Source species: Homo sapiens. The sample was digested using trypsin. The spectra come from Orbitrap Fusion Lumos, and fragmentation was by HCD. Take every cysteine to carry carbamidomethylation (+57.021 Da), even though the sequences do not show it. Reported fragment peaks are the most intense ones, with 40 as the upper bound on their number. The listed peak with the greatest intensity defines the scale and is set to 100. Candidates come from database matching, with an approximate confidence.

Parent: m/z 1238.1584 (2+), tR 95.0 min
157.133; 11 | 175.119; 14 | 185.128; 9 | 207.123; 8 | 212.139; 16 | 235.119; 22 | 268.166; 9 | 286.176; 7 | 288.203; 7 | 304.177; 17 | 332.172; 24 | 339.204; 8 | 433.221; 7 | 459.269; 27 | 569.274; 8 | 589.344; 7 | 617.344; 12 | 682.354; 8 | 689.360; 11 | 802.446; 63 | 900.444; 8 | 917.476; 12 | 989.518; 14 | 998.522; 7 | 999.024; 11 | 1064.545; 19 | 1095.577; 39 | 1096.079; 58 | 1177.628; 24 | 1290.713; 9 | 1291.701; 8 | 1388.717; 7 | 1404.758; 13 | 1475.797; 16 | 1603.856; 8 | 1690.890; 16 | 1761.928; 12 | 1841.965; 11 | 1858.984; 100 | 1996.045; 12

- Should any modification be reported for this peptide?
  No, there is none to report.

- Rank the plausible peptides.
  {"AITPPHPASQANIIFDITEGNLR": 0.99}

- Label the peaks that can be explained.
  175.12	y1
288.20	y2
459.27	y4
689.36	y6
802.45	y7
917.48	y8
1064.55	y9
1177.63	y10
1290.71	y11
1404.76	y12
1475.80	y13
1603.86	y14
1690.89	y15
1761.93	y16
1858.98	y17
1996.05	y18
998.52	y18(2+)
1095.58	y20(2+)
185.13	b2
286.18	b3
617.34	b6
900.44	y8-NH3
1841.97	y17-NH3
989.52	y18-H2O(2+)
268.17	b3-H2O
157.13	a2
207.12	PH-CO internal
235.12	PH internal
332.17	PPH internal
433.22	TPPH internal
569.27	PASQAN internal
999.02	y18(2+) 13C
1096.08	y20(2+) 13C